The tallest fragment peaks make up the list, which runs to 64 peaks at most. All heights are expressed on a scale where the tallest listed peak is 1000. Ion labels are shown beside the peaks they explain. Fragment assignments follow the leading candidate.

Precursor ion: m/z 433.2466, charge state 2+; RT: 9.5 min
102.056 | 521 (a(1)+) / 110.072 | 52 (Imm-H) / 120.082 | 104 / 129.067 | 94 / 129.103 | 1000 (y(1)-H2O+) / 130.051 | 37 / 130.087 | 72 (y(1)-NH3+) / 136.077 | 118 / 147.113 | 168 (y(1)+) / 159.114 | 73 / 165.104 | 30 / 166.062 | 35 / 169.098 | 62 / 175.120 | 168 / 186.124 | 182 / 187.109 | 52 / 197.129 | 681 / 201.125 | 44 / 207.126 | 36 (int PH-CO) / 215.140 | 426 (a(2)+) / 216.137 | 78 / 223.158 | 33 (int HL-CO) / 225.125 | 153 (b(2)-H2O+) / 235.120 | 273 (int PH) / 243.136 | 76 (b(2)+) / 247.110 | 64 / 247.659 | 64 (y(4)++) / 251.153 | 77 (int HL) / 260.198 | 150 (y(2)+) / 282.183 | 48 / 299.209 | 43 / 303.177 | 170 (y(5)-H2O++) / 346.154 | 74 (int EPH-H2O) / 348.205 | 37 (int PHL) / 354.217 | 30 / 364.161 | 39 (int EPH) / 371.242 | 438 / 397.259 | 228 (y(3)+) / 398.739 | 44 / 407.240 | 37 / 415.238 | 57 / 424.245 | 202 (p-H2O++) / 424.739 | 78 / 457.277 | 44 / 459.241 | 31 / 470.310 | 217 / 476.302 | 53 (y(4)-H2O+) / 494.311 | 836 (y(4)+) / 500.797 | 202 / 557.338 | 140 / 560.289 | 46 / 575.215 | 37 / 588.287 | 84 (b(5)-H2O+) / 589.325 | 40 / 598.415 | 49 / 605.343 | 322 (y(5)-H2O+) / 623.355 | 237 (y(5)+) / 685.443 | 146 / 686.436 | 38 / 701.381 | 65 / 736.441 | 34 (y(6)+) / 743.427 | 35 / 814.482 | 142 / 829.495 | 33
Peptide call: EIEPHLK
P(correct): 99%
Other candidates: none
Modified residues: none
Molecular formula: C39H64N10O12
Precursor mass error: +9.4 ppm
From protein: Ketol-acid reductoisomerase (NADP(+)) (ilvC, A0A8S0XBV1)
Precursor neutral mass: 864.479 Da
Peptide ends: one end was not made by the enzyme
Order not fixed by the main ion series: none

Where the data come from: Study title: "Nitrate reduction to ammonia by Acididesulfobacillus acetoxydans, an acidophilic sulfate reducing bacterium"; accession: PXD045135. Origin (species): Acididesulfobacillus acetoxydans. Recorded for this sample: strain: DSM 29876; material: cells; medium: anoxic basal medium with glycerol and yeast extract; time: mid-exponential phase; treatment: sulfate as electron acceptor (20 mM sulfate). Peptides were generated by digestion with trypsin. The instrument in this experiment was Orbitrap Exploris 480; ions were fragmented by HCD.